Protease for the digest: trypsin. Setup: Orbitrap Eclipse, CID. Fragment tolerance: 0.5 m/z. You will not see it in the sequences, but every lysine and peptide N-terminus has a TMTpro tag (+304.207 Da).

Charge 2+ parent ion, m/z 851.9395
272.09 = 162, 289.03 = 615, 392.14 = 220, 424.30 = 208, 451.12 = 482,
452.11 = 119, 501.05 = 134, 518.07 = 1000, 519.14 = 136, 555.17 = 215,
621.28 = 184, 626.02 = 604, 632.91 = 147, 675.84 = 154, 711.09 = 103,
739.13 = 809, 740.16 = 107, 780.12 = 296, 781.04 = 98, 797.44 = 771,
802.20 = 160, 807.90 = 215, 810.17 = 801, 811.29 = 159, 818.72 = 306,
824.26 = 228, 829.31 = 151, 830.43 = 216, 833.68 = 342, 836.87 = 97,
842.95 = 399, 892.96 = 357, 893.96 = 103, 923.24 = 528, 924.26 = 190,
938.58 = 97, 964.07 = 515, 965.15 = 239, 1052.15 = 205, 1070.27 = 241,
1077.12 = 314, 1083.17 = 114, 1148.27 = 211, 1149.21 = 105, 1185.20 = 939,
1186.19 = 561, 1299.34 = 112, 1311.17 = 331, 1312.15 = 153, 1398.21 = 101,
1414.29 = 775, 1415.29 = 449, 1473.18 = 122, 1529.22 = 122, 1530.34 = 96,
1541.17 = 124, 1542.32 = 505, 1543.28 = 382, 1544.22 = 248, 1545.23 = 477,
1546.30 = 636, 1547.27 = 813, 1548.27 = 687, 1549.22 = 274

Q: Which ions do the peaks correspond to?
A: y2 +NR (289.03); y4 +ND (518.07); y5 +D (632.91); y6 +F (780.12); y7 +L (892.96); y8 +A (964.07); y9 +I (1077.12); y10 +A (1148.27); y11 +Y (1311.17); b1 +S (392.14); b2 +Y (555.17); b3 +A (626.02); b4 +I (739.13); b5 +A (810.17); b6 +L (923.24); b7 +F (1070.27); b8 +D (1185.20); b9 +N (1299.34); b10 +D (1414.29); b7-H2O (1052.15); a4 (711.09); precursor-H2O²⁺ (842.95); y4 M+1 (519.14); b4 M+1 (740.16); y6 M+1 (781.04); b5 M+1 (811.29); y7 M+1 (893.96); b6 M+1 (924.26); y8 M+1 (965.15); y10 M+1 (1149.21); b8 M+1 (1186.19); y11 M+1 (1312.15); b10 M+1 (1415.29)

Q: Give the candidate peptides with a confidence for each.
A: SYAIALFDNDNR, 0.99

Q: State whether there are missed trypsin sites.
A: Zero missed sites.

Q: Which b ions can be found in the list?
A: b1, b2, b3, b4, b5, b6, b7, b8, b9 and b10.